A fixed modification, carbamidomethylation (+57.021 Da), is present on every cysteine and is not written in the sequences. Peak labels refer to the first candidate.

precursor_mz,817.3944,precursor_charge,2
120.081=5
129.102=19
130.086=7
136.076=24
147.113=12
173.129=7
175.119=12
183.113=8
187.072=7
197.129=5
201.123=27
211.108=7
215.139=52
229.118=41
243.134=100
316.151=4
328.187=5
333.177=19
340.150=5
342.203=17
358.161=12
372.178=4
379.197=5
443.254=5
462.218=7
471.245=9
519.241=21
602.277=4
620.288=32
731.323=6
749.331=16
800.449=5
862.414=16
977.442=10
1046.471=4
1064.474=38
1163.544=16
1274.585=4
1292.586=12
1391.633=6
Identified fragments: 147.113 [y1 +K]; 333.177 [y3 +GE]; 462.218 [y4 +E]; 519.241 [y5 +G]; 620.288 [y6 +T]; 749.331 [y7 +E]; 862.414 [y8 +I]; 977.442 [y9 +D]; 1064.474 [y10 +S]; 1163.544 [y11 +V]; 1292.586 [y12 +E]; 243.134 [b2 +IE]; 342.203 [b3 +V]; 471.245 [b4 +E]; 129.102 [y1-H2O]; 130.086 [y1-NH3]; 316.151 [y3-NH3]; 602.277 [y6-H2O]; 731.323 [y7-H2O]; 1046.471 [y10-H2O]; 1274.585 [y12-H2O]; 215.139 [a2]; 187.072 [int. GE]; 201.123 [int. EV-CO]; 211.108 [int. EV-H2O]; 229.118 [int. EV]; 328.187 [int. VEV]; 340.150 [int. EVE-H2O]; 358.161 [int. EVE]
Candidate: IEVEVSDIETGEGEK
ID confidence: 0.99
Not ruled out: none close
Chemical formula: C68H112N16O30
Calculated mass: 1632.7730 Da
Cleavages seen: 12 of 14
Species: Treponema denticola
Neutral mass: 1632.774 Da

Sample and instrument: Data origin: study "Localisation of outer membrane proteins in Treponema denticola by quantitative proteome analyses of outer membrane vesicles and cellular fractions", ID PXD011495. Species sampled: Treponema denticola ATCC 35405. Experimental condition: strain: ATCC 35405. The proteins had been digested by trypsin. For these measurements the instrument was Q Exactive.